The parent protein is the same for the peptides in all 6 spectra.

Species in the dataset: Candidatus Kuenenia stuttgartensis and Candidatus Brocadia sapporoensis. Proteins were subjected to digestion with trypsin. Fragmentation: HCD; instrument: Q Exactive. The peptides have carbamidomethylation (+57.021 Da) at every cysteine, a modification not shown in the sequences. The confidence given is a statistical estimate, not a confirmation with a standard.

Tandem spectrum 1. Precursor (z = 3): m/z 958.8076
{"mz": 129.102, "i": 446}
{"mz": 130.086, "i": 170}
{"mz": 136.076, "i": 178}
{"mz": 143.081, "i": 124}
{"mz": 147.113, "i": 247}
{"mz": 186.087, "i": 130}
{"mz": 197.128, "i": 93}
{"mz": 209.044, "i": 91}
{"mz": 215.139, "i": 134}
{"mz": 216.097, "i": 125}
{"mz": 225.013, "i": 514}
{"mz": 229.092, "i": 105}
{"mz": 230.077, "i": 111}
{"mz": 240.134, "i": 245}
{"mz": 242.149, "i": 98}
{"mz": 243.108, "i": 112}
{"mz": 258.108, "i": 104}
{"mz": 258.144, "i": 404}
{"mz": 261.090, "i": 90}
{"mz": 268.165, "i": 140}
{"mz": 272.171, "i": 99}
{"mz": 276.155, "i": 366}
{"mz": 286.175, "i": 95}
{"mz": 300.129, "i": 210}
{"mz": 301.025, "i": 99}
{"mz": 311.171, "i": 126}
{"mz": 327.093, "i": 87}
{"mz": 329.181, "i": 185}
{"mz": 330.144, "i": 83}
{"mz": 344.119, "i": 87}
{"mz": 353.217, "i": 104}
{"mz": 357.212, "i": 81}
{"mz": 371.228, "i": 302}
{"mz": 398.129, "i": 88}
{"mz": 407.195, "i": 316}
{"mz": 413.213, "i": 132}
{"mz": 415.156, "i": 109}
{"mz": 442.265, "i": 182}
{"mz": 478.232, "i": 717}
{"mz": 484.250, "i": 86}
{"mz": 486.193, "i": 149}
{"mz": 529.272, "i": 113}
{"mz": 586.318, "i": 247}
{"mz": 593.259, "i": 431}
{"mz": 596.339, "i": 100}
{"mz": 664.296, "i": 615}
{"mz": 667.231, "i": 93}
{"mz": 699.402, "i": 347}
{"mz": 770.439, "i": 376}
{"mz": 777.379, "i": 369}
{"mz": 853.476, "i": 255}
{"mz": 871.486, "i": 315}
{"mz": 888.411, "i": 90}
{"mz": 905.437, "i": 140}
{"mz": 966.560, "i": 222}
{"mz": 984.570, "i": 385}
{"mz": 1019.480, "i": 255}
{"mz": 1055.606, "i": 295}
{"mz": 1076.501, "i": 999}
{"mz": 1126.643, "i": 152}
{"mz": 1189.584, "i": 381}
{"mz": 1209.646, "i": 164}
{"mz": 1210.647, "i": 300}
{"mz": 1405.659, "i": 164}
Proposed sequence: KEISQIATIAANNDSEIGNQIADAMEK, confident
Matched peaks: y1 at 147.113 | y2 at 276.155 | y3 at 407.195 | y4 at 478.232 | y5 at 593.259 | y6 at 664.296 | y7 at 777.379 | y8 at 905.437 | y9 at 1019.480 | y10 at 1076.501 | y11 at 1189.584 | y13 at 1405.659 | b2 at 258.144 | b3 at 371.228 | b5 at 586.318 | b6 at 699.402 | b7 at 770.439 | b8 at 871.486 | b9 at 984.570 | b10 at 1055.606 | b11 at 1126.643 | y1-H2O at 129.102 | y1-NH3 at 130.086 | y8-NH3 at 888.411 | b2-H2O at 240.134 | b3-H2O at 353.217 | b8-H2O at 853.476 | b9-H2O at 966.560 | internal AA at 143.081 | internal AN at 186.087 | internal TI-H2O at 197.128 | internal TI at 215.139 | internal SQ at 216.097 | internal NN at 229.092 | internal ND at 230.077 | internal QI at 242.149 | internal NQ at 243.108 | internal ADA at 258.108 | internal ME at 261.090 | internal IAT-H2O at 268.165 | internal IAT at 286.175 | internal ANN at 300.129 | internal ISQ-H2O at 311.171 | internal ISQ at 329.181 | internal NND at 344.119 | internal ATIA at 357.212 | internal IGNQ at 413.213 | internal ANND at 415.156 | internal ISQI at 442.265

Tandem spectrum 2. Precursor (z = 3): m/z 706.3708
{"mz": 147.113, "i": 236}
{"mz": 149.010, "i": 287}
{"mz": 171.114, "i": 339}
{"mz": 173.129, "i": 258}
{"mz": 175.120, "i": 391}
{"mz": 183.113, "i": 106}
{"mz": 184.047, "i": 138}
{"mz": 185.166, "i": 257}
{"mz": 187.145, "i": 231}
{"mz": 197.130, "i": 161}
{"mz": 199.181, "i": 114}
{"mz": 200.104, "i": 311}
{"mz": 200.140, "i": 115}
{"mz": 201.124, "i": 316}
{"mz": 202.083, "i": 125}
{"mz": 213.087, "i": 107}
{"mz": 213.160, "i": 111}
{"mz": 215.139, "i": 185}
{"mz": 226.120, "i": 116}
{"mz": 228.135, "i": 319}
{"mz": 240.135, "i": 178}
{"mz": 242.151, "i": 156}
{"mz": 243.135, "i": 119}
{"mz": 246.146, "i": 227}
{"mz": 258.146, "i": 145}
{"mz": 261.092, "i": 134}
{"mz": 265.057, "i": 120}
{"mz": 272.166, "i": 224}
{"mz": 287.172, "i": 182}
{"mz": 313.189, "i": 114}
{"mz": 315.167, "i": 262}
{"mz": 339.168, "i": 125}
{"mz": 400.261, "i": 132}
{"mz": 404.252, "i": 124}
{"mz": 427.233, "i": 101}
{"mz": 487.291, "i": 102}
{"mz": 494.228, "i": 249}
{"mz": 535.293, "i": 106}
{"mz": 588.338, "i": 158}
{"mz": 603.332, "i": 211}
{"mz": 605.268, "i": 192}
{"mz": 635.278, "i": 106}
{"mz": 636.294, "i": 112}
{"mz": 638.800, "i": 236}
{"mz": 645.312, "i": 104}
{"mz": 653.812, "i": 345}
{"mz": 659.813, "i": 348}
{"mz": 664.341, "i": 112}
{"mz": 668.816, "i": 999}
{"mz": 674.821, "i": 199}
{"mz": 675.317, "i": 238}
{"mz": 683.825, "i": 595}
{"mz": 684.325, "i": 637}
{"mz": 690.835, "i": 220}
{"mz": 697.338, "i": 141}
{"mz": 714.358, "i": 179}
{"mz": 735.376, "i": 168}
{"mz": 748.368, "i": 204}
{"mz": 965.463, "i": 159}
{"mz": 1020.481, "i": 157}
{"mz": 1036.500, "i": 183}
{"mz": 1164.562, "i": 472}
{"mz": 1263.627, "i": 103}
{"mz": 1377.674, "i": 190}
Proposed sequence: LSGGIAQINVGAATEAEMKEK, confident
Matched peaks: y1 at 147.113 | y3 at 404.252 | y4 at 535.293 | y5 at 664.341 | y6 at 735.376 | y8 at 965.463 | y9 at 1036.500 | y11 at 1164.562 | y12 at 1263.627 | y13 at 1377.674 | b2 at 201.124 | b3 at 258.146 | b4 at 315.167 | b2-H2O at 183.113 | b3-H2O at 240.135 | a2 at 173.129 | a4 at 287.172 | internal GAA at 200.104 | internal SGG at 202.083 | internal GGI at 228.135 | internal GIA at 242.151 | internal IAQ at 313.189 | internal AQIN at 427.233

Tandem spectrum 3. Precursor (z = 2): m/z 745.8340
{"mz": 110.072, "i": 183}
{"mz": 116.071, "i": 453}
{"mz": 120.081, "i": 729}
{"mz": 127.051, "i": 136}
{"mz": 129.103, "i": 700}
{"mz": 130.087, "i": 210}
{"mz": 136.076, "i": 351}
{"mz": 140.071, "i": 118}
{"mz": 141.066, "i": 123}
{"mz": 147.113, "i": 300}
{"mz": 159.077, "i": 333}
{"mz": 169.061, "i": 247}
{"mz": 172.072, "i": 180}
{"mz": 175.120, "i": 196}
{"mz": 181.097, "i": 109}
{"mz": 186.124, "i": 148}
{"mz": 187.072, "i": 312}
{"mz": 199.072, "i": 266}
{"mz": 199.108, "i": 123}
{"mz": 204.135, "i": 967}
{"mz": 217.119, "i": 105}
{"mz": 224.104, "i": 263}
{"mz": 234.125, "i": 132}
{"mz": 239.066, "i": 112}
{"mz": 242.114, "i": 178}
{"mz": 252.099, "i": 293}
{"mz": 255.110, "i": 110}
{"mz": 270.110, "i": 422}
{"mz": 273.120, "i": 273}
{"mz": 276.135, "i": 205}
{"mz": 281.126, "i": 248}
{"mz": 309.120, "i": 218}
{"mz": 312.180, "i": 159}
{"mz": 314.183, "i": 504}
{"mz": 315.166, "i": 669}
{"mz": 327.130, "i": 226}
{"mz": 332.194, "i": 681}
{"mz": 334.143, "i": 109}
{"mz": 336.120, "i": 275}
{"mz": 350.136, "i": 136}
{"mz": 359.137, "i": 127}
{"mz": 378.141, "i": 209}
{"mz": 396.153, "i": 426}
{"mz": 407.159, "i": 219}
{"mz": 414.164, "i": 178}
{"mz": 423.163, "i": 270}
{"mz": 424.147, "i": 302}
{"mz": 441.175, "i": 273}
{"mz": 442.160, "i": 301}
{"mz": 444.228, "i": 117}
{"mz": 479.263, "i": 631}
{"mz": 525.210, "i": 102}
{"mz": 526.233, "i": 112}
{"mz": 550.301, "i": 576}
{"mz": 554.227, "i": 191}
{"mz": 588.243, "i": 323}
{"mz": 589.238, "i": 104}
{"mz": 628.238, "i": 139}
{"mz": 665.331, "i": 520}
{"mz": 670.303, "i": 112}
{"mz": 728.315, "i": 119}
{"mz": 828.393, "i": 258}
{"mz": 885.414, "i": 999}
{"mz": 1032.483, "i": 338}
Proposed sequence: EGTGNFGYDAFQGK, confident
Matched peaks: y1 at 147.113 | y2 at 204.135 | y3 at 332.194 | y4 at 479.263 | y5 at 550.301 | y6 at 665.331 | y7 at 828.393 | y8 at 885.414 | y9 at 1032.483 | b2 at 187.072 | y1-H2O at 129.103 | y1-NH3 at 130.087 | y2-H2O at 186.124 | y3-H2O at 314.183 | y3-NH3 at 315.166 | b2-H2O at 169.061 | b3-H2O at 270.110 | b4-H2O at 327.130 | b5-H2O at 441.175 | b5-NH3 at 442.160 | b6-H2O at 588.243 | a2 at 159.077 | internal GN at 172.072 | internal TGN-H2O at 255.110 | internal TGN at 273.120 | internal FQ at 276.135 | internal DAF at 334.143 | internal GYD at 336.120 | internal YDA at 350.136 | internal GYDA at 407.159 | F immonium at 120.081 | Y immonium at 136.076

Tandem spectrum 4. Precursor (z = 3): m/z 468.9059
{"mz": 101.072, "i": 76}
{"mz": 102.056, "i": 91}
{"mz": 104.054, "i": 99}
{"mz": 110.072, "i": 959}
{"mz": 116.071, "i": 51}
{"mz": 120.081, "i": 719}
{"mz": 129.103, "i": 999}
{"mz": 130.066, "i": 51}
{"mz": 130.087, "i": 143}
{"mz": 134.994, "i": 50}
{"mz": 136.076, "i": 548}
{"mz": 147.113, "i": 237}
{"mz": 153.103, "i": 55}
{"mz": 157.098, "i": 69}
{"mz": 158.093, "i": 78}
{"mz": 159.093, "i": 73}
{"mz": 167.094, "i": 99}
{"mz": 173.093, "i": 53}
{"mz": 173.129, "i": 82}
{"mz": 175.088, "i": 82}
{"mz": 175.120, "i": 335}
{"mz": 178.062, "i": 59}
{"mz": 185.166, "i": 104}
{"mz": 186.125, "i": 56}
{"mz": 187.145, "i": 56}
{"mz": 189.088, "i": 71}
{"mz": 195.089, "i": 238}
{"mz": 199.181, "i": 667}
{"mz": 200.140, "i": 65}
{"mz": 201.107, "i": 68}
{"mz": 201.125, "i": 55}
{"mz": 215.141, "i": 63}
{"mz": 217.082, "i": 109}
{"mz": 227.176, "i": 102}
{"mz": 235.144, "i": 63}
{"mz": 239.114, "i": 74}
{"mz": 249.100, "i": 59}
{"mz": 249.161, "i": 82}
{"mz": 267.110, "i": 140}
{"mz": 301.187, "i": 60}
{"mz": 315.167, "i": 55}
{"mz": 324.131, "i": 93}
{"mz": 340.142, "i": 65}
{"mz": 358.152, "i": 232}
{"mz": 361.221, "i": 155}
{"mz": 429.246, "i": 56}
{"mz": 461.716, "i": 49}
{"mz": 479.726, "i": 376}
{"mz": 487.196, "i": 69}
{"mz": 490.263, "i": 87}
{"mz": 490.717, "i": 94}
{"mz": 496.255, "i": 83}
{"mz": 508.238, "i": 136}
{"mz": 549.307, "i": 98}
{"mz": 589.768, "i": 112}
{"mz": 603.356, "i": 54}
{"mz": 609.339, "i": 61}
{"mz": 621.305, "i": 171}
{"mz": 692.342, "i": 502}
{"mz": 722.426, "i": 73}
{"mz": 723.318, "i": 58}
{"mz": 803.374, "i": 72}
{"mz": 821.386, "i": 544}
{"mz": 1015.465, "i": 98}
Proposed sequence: IIYGHEAMESVR, confident
Matched peaks: y1 at 175.120 | y3 at 361.221 | y4 at 490.263 | y5 at 621.305 | y6 at 692.342 | y7 at 821.386 | y8++ at 479.726 | y9 at 1015.465 | y9++ at 508.238 | y10++ at 589.768 | b2 at 227.176 | y1-NH3 at 158.093 | y7-H2O at 803.374 | a2 at 199.181 | internal GH-CO at 167.094 | internal ES-CO at 189.088 | internal GH at 195.089 | internal ES at 217.082 | internal HE-CO at 239.114 | internal HE-H2O at 249.100 | internal HE at 267.110 | internal GHE at 324.131 | internal YGH at 358.152 | internal YGHE at 487.196 | E immonium at 102.056 | M immonium at 104.054 | H immonium at 110.072 | Y immonium at 136.076

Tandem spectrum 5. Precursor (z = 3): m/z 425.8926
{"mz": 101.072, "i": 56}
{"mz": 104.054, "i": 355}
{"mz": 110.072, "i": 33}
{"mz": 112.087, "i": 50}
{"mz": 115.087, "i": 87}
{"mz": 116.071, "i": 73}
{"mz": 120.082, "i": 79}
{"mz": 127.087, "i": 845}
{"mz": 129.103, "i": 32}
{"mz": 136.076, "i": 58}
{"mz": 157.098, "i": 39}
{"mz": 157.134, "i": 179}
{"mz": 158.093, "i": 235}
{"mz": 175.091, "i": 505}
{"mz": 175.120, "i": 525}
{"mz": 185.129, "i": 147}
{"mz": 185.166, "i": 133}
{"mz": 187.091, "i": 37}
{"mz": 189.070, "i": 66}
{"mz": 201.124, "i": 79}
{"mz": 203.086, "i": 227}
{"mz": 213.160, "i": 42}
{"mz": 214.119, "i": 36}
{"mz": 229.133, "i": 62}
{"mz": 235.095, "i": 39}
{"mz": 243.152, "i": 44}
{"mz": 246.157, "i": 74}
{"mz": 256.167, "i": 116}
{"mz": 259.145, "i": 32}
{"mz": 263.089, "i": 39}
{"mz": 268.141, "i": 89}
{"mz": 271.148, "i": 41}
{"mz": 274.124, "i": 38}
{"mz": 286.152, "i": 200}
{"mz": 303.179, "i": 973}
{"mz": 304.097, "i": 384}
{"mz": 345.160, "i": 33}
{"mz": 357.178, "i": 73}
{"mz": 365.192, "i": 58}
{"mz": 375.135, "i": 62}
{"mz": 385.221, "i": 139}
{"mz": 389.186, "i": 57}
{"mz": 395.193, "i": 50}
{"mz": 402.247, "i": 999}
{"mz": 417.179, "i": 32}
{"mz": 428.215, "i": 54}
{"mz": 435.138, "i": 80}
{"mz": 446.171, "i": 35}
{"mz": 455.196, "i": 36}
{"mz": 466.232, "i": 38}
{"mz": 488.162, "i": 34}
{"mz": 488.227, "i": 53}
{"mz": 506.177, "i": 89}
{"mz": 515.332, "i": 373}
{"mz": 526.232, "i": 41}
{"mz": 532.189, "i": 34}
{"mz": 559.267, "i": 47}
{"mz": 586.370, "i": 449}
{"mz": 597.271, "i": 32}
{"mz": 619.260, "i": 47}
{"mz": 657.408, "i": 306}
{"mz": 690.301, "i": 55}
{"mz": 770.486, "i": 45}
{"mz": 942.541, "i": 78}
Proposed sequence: AMMGDIAALVGAR, confident
Matched peaks: y1 at 175.120 | y2 at 246.157 | y3 at 303.179 | y4 at 402.247 | y5 at 515.332 | y6 at 586.370 | y7 at 657.408 | y8 at 770.486 | y10 at 942.541 | b2 at 203.086 | b5 at 506.177 | b6 at 619.260 | b7 at 690.301 | y1-NH3 at 158.093 | y2-NH3 at 229.133 | y3-NH3 at 286.152 | y4-NH3 at 385.221 | b5-H2O at 488.162 | a2 at 175.091 | internal VG-CO at 129.103 | internal VG at 157.098 | internal IA-CO at 157.134 | internal IA at 185.129 | internal LV-CO at 185.166 | internal MG at 189.070 | internal LV at 213.160 | internal MM-CO at 235.095 | internal IAA at 256.167 | internal MM at 263.089 | internal MGD at 304.097 | internal GDIA at 357.178 | internal MGDI at 417.179 | internal MMGD at 435.138 | M immonium at 104.054 | R-NH3 immonium at 112.087

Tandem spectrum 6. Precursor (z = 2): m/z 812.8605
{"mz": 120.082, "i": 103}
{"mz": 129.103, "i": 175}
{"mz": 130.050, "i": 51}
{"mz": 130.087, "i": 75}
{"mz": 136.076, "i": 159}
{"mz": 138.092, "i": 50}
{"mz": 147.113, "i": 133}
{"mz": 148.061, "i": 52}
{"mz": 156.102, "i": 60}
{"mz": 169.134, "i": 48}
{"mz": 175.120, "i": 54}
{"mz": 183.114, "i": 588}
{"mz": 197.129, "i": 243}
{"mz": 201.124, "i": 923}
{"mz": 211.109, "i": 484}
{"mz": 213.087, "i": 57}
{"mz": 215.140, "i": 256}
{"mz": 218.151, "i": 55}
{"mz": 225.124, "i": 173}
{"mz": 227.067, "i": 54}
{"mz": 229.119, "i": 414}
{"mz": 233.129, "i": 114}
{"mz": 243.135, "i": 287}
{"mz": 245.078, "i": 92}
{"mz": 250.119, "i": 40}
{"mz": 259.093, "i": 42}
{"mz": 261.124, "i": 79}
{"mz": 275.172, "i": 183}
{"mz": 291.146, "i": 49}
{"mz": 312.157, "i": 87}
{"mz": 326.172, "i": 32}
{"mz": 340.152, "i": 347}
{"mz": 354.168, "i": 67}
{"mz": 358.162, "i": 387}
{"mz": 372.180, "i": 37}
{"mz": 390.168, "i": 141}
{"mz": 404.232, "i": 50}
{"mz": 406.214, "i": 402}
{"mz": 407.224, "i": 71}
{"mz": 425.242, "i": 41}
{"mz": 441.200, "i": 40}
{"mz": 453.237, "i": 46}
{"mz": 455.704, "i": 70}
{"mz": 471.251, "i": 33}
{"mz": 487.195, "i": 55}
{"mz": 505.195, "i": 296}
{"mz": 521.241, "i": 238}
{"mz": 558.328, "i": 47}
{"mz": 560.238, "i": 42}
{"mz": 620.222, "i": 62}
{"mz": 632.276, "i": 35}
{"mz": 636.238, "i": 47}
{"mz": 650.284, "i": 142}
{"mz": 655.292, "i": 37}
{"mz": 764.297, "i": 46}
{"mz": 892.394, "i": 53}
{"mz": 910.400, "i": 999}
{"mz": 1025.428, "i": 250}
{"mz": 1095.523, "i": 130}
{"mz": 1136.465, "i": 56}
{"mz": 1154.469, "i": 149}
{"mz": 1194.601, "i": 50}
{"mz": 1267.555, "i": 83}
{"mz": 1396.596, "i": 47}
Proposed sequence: EVELEDPYEDMGAK, confident
Matched peaks: y1 at 147.113 | y2 at 218.151 | y3 at 275.172 | y4 at 406.214 | y5 at 521.241 | y6 at 650.284 | y8 at 910.400 | y8++ at 455.704 | y9 at 1025.428 | y10 at 1154.469 | y11 at 1267.555 | y12 at 1396.596 | b2 at 229.119 | b3 at 358.162 | b4 at 471.251 | y1-H2O at 129.103 | y1-NH3 at 130.087 | y6-H2O at 632.276 | y8-H2O at 892.394 | y10-H2O at 1136.465 | b2-H2O at 211.109 | b3-H2O at 340.152 | b4-H2O at 453.237 | a2 at 201.124 | internal DP at 213.087 | internal EL-CO at 215.140 | internal EL-H2O at 225.124 | internal ED-H2O at 227.067 | internal PY-CO at 233.129 | internal EL at 243.135 | internal ED at 245.078 | internal PY at 261.124 | internal ELE-H2O at 354.168 | internal ELE at 372.180 | internal PYE at 390.168 | internal EDPY at 505.195 | internal PYEDM at 636.238 | Y immonium at 136.076

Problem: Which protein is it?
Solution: Chaperonin GroEL (groEL, Q1PZK4, Kuenenia stuttgartiensis).

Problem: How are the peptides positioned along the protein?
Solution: IIYGHEAMESVR (6-17), EVELEDPYEDMGAK (59-72), KEISQIATIAANNDSEIGNQIADAMEK (142-168), AMMGDIAALVGAR (287-299), LSGGIAQINVGAATEAEMKEK (372-392), EGTGNFGYDAFQGK (470-483).

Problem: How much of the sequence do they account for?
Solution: 101 of 537 residues, which is 19%.